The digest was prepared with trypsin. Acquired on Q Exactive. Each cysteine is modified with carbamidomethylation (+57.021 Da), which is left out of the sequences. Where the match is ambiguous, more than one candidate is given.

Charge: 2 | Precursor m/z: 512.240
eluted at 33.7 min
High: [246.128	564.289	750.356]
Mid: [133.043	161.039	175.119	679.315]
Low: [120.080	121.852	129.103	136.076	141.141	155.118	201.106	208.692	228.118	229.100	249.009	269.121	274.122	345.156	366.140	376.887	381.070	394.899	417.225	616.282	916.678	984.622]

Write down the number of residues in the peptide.
A total of 8 residues.

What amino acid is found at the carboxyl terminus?
Residue: arginine (R).

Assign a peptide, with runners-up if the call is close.
CLADFNQR [0.99]

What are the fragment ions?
{"120.080": "F immonium", "133.043": "a1", "175.119": "y1", "246.128": "a2", "274.122": "b2", "345.156": "b3", "417.225": "y3", "564.289": "y4", "679.315": "y5", "750.356": "y6"}

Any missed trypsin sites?
No missed sites.

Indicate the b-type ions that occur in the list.
b2 and b3.